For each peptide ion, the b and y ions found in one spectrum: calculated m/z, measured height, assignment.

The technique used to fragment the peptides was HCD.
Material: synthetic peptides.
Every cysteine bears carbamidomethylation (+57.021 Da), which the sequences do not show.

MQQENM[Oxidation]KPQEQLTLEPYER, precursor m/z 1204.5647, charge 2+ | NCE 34
175.119   33 <y1>
260.106   38 <b2>
517.208   17 <b4>
564.278   100 <y4>
631.250   18 <b5>
693.320   33 <y5>
1020.536   17 <y8>
1148.595   17 <y9>
1502.749   64 <y12>
1630.844   22 <y13>

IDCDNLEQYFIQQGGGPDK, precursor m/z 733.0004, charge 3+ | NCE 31
147.113   71 <y1>
180.100   3 <y3^2+>
229.118   15 <b2>
237.121   1 <y5^2+>
262.140   19 <y2>
265.632   1 <y6^2+>
359.193   33 <y3>
393.691   5 <y8^2+>
416.214   13 <y4>
450.233   6 <y9^2+>
473.235   22 <y5>
504.176   3 <b4>
530.257   100 <y6>
618.219   27 <b5>
658.315   17 <y7>
669.328   4 <y12^2+>
731.303   5 <b6>
786.374   35 <y8>
847.413   7 <y15^2+>
860.345   7 <b7>
899.458   55 <y9>
988.404   17 <b8>
1042.455   7 <y18^2+>
1046.526   30 <y10>
1151.467   12 <b9>
1209.590   9 <y11>
1337.648   1 <y12>

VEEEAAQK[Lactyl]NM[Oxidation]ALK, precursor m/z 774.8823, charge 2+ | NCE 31
147.113   58 <y1>
229.118   100 <b2>
260.197   28 <y2>
331.234   13 <y3>
358.161   74 <b3>
478.269   8 <y4>
487.203   18 <b4>
496.266   8 <y8^2+>
592.312   40 <y5>
792.428   36 <y6>
920.487   38 <y7>
957.452   2 <b8>
991.524   80 <y8>
1062.561   79 <y9>
1191.604   15 <y10>
1320.646   3 <y11>

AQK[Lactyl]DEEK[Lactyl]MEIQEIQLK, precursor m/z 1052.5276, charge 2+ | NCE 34
147.113   98 <y1>
260.197   46 <y2>
388.255   100 <y3>
501.340   43 <y4>
630.382   76 <y5>
758.441   54 <y6>
871.525   82 <y7>
1000.567   45 <y8>

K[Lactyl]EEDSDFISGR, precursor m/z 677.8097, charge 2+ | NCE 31
175.119   18 <y1>
232.140   16 <y2>
290.166   2 <y5^2+>
319.172   46 <y3>
330.166   83 <b2>
432.257   29 <y4>
459.209   25 <b3>
462.185   1 <b7^2+>
574.235   29 <b4>
579.325   34 <y5>
776.294   3 <b6>
781.384   38 <y7>
896.411   41 <y8>
923.363   4 <b7>
1025.453   100 <y9>
1036.447   2 <b8>
1154.496   42 <y10>

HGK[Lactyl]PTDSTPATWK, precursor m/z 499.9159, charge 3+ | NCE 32
147.113   23 <y1>
195.088   22 <b2>
198.106   5 <b3^2+>
246.632   6 <b4^2+>
297.156   18 <b5^2+>
301.668   57 <y5^2+>
333.192   31 <y2>
352.192   6 <y6^2+>
354.669   5 <b6^2+>
395.204   79 <b3>
398.185   6 <b7^2+>
448.709   1 <b8^2+>
503.746   1 <y9^2+>
505.277   14 <y4>
583.278   1 <b11^2+>
593.304   10 <b5>
602.330   100 <y5>
676.318   1 <b12^2+>
703.377   6 <y6>
708.331   31 <b6>
790.409   9 <y7>
795.363   10 <b7>
896.411   6 <b8>
905.436   3 <y8>

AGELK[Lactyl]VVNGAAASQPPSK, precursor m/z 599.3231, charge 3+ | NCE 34
129.066   10 <b2>
147.113   23 <y1>
234.145   5 <y2>
258.108   10 <b3>
331.198   11 <y3>
371.193   6 <b4>
428.250   100 <y4>
470.759   7 <b9^2+>
556.309   8 <y5>
571.309   12 <b5>
643.341   23 <y6>
670.377   15 <b6>
714.378   29 <y7>
785.415   22 <y8>
940.510   8 <b9>

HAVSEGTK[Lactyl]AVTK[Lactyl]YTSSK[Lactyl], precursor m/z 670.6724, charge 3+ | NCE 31
110.071   8 <y1^2+>
209.103   21 <b2>
219.134   100 <y1>
262.627   1 <b5^2+>
291.138   1 <b6^2+>
306.166   85 <y2>
308.172   17 <b3>
341.661   1 <b7^2+>
393.198   34 <y3>
395.204   5 <b4>
441.719   19 <b8^2+>
477.238   25 <b9^2+>
494.246   21 <y4>
524.246   12 <b5>
526.772   3 <b10^2+>
577.296   7 <b11^2+>
581.268   11 <b6>
657.309   20 <y5>
677.354   3 <b12^2+>
682.315   26 <b7>
758.886   2 <b13^2+>
808.407   1 <y13^2+>
809.410   2 <b14^2+>
851.923   1 <y14^2+>
857.425   6 <y6>
882.432   23 <b8>
896.442   1 <b16^2+>
953.469   42 <b9>
958.473   7 <y7>
1052.537   23 <b10>
1057.541   1 <y8>
1128.578   1 <y9>
1153.585   13 <b11>
1328.694   1 <y10>
1353.701   5 <b12>
1516.764   1 <b13>

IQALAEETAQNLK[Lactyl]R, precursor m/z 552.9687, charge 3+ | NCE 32
175.119   43 <y1>
242.150   28 <b2>
313.187   22 <b3>
365.714   3 <y5^2+>
375.235   57 <y2>
401.233   16 <y6^2+>
426.271   14 <b4>
451.756   6 <y7^2+>
488.319   13 <y3>
497.308   9 <b5>
516.278   3 <y8^2+>
580.799   1 <y9^2+>
602.362   50 <y4>
626.351   7 <b6>
672.859   1 <y11^2+>
730.421   100 <y5>
755.393   8 <b7>
772.407   3 <y13^2+>
801.458   23 <y6>
856.441   1 <b8>
902.505   10 <y7>
927.478   1 <b9>
1031.548   3 <y8>
1160.591   1 <y9>
1231.628   1 <y10>
1344.712   1 <y11>

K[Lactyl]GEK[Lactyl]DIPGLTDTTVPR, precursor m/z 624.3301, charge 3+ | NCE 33
175.119   17 <y1>
258.145   8 <b2>
272.172   34 <y2>
351.669   9 <b5^2+>
371.240   13 <y3>
387.187   27 <b3>
472.288   32 <y4>
485.248   8 <b8^2+>
528.788   43 <y10^2+>
573.336   68 <y5>
587.304   26 <b4>
592.314   5 <b10^2+>
688.362   70 <y6>
702.330   76 <b5>
789.410   100 <y7>
815.415   49 <b6>
902.494   16 <y8>
959.516   58 <y9>
969.489   29 <b8>
1056.568   51 <y10>
1082.573   7 <b9>